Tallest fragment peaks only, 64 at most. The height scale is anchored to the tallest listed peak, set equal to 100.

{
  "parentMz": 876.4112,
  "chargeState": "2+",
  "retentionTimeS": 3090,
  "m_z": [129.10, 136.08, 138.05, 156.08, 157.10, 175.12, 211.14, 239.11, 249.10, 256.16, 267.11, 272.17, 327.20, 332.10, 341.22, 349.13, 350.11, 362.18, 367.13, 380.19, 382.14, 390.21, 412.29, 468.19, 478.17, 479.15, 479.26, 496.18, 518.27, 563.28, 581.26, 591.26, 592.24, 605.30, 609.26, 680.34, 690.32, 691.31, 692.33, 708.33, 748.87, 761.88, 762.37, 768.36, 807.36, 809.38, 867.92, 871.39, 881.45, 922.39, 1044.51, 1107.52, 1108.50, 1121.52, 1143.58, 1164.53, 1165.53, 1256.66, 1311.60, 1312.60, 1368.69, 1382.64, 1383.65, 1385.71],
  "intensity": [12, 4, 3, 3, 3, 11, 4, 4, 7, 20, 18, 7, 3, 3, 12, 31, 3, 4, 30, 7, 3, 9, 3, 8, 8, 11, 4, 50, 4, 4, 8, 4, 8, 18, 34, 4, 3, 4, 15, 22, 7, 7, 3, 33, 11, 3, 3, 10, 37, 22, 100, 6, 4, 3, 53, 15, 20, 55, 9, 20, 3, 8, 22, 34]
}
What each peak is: 175.12 [y1 +R] | 390.21 [y4 +GTG] | 518.27 [y5 +Q] | 605.30 [y6 +S] | 768.36 [y7 +Y] | 881.45 [y8 +L] | 1044.51 [y9 +Y] | 1143.58 [y10 +V] | 1256.66 [y11 +L] | 1385.71 [y12 +E] | 761.88 [y13++ +H] | 367.13 [b3 +NDH] | 496.18 [b4 +E] | 609.26 [b5 +L] | 708.33 [b6 +V] | 871.39 [b7 +Y] | 563.28 [y10-H2O++] | 1368.69 [y12-NH3] | 349.13 [b3-H2O] | 350.11 [b3-NH3] | 478.17 [b4-H2O] | 479.15 [b4-NH3] | 592.24 [b5-NH3] | 690.32 [b6-H2O] | 691.31 [b6-NH3] | 581.26 [a5] | 680.34 [a6] | 239.11 [int(HE-CO)] | 249.10 [int(HE-H2O)] | 267.11 [int(HE)] | 362.18 [int(HEL-H2O)] | 380.19 [int(HEL)] | 382.14 [int(DHE)] | 479.26 [int(HELV)] | 136.08 [imm Y]
Match: NDHELVYLYSQGTGR
Conf.: 90%
Modified residues: none; Formula: C76H114N22O26; Calculated mass: 1750.8275 Da; Share of listed intensity explained: 72%; Backbone bonds with an ion: 11 of 14; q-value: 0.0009; Protein match: C1q domain-containing protein (DPMN_104995, A0A9D4K0J0); Protein positions: 168-182; Neutral mass: 1750.808 Da; Order taken from the database: N1-D2, G12-G14

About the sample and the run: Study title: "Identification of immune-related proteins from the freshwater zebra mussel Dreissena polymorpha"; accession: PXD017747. Sample: Dreissena polymorpha. Digested with trypsin. Acquisition instrument: Q Exactive HF.